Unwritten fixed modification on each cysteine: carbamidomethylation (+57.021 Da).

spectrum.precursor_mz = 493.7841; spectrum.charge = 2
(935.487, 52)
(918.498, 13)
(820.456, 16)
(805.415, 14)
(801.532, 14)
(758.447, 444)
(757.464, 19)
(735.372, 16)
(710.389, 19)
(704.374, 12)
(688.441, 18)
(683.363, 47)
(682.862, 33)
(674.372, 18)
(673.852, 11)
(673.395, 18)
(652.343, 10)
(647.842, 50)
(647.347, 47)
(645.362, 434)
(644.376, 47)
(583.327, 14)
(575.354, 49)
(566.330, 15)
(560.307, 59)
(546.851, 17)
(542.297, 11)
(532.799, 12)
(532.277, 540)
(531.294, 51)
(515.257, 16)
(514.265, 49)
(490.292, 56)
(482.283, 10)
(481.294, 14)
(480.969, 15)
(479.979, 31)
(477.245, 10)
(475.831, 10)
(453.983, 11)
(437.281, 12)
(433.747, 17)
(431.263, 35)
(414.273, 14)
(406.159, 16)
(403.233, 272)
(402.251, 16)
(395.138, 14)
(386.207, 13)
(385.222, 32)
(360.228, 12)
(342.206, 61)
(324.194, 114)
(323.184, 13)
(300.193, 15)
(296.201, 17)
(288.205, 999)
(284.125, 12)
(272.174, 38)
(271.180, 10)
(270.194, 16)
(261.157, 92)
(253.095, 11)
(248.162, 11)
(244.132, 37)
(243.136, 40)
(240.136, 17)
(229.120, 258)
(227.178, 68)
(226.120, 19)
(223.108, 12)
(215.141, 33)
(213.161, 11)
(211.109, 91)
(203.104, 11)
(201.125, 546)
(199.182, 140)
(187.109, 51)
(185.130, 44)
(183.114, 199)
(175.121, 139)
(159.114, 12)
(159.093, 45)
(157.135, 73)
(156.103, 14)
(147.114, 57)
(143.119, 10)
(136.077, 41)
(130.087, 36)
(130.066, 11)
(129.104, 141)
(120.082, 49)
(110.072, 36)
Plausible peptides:
* EVLLEN(+0.98)LR | likely, 70%
* EVILEN(+0.98)IR | unlikely, 30%
Leucine and isoleucine cannot be told apart here.
Precursor neutral mass: 985.554 Da
Annotated peaks for the first candidate: 175.121 (y1), 199.182 (internal LL-CO), 201.125 (a2), 211.109 (b2-H2O), 213.161 (internal VL), 215.141 (internal LE-CO), 227.178 (internal LL), 229.120 (b2), 243.136 (internal LE), 270.194 (y2-H2O), 271.180 (y2-NH3), 288.205 (y2), 323.184 (y5(2+)), 324.194 (b3-H2O), 342.206 (b3), 385.222 (y3-H2O), 386.207 (y3-NH3), 403.233 (y3), 437.281 (b4-H2O), 514.265 (y4-H2O), 532.277 (y4), 645.362 (y5), 758.447 (y6)

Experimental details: Organism(s): Homo sapiens. Proteolysis: trypsin. MS2 fragmentation method: HCD.